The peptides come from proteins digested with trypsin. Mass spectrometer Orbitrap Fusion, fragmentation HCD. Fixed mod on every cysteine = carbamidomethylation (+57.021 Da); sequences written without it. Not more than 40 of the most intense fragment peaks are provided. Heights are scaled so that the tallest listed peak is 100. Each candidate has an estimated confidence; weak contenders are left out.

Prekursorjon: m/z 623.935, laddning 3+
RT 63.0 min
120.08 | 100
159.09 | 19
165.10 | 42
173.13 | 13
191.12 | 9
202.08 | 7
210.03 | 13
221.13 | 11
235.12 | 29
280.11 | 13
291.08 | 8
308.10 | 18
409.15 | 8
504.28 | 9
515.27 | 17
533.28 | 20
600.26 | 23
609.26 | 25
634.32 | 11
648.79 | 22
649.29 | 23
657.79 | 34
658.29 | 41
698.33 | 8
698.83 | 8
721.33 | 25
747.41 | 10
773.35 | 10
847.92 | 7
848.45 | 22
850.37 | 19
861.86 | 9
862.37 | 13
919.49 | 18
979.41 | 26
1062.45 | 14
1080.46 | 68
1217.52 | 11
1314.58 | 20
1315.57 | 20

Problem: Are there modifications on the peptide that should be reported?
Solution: No modification to report.

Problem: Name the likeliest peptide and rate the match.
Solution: FCFTPHTEEGCLSER
Confidence: 0.99
Alternative assignments: none

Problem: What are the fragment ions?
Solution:
imm(F)	120.08
internal PH	235.12
a2	280.11
b2	308.10
internal CFT	409.15
y4	504.28
y10-H2O 2+	600.26
y10 2+	609.26
y11-H2O 2+	648.79
y11-H2O 2+ isotope	649.29
y11 2+	657.79
y11 2+ isotope	658.29
y6	721.33
y7	850.37
y14 2+	861.86
y14 2+ isotope	862.37
y8	979.41
y9-H2O	1062.45
y9	1080.46
y10	1217.52
y11	1314.58
y11 isotope	1315.57

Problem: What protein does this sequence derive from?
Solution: Fatty acid synthase (FASN, P49327), residues 1117 to 1131.

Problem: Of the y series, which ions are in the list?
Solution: y4, y6, y7, y8, y9, y10, y11 and y14.

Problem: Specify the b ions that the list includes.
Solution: b2.